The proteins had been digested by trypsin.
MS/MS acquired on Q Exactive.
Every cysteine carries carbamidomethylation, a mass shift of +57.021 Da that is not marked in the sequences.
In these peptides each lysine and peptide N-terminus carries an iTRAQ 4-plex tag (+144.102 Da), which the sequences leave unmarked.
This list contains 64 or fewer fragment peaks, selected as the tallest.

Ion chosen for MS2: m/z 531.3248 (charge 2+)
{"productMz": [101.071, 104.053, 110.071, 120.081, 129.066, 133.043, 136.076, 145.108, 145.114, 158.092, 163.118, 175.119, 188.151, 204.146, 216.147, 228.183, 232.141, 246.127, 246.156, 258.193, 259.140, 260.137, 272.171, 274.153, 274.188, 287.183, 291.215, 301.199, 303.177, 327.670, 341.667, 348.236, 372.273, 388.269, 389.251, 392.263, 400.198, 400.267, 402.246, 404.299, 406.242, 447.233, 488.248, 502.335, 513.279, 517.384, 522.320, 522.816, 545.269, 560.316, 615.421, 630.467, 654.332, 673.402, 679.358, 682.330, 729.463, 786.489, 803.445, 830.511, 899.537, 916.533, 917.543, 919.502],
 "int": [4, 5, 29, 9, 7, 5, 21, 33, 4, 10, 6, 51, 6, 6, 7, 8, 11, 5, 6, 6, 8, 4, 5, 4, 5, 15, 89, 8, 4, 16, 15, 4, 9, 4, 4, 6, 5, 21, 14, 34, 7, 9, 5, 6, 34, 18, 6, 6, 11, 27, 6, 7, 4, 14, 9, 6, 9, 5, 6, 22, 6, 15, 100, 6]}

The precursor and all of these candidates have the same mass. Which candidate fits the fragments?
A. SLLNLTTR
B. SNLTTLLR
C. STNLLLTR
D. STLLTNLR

Option: C; peptide: STNLLLTR.

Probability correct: 99%
Peaks accounted for: tag ion (145.108), y1-NH3 (158.092), y1 (175.119), a1 (204.146), b1 (232.141), y2-NH3 (259.140), y3 (389.251), b3 (447.233), y4 (502.335), prec-H2O 2+ (522.320), prec-NH3 2+ (522.816), b4 (560.316), y5 (615.421), b5 (673.402), y6 (729.463), b6 (786.489), y7 (830.511)